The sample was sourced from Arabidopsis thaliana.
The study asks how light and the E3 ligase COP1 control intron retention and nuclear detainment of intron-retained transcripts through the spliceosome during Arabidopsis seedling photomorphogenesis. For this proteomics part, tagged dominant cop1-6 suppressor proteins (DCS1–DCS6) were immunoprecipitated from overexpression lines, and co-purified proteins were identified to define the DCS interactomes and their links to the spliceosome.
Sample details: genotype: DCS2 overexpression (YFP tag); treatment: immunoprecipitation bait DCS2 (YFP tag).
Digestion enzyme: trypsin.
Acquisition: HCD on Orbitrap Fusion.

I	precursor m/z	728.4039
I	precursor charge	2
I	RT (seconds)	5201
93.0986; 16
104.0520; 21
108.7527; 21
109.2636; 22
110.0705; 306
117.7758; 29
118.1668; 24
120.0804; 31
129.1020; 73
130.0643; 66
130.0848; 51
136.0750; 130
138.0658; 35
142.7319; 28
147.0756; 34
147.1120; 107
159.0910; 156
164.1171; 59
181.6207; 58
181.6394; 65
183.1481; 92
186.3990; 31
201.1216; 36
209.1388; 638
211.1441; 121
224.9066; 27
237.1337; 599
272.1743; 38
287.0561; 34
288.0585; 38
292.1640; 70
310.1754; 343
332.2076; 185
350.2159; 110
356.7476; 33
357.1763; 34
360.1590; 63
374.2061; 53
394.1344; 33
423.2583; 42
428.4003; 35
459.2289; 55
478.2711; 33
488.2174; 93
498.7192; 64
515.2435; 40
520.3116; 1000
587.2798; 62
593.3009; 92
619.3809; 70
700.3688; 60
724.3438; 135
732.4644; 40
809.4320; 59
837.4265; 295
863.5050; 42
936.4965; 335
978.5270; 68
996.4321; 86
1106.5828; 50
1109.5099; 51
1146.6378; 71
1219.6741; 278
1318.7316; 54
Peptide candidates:
* HVIQDMLVPLYK, high, 99%
PTMs: none
Elemental formula: C68H110N16O17S
Calculated mass: 1454.7956 Da
Error: -1.6 ppm
Matched intensity: 82%
Bond coverage: 11 of 11
Neutral mass: 1454.793 Da
Specificity: one end was not made by the enzyme
Order taken from the database: none
Identified fragments: y4 520.3116, a2 209.1388, b2 237.1337, y2 310.1754, b8 936.4965, H immonium 110.0705, b7 837.4265, y10 1219.6741, b3-18 332.2076, b6 724.3438, Y immonium 136.0750, int. PL 211.1441, b3 350.2159, y1 147.1120, int. IQDM 488.2174, b5 593.3009, int. PL-28 183.1481, y1-18 129.1020, b10 1146.6378, y2-18 292.1640, y5 619.3809, y8 978.5270, int. DML 360.1590, a7 809.4320, int. DMLV 459.2289, y11 1318.7316, int. PLY 374.2061, y1-17 130.0848, y9 1106.5828, y7 863.5050, y3 423.2583, y6 732.4644, int. IQD 357.1763, b4 478.2711, M immonium 104.0520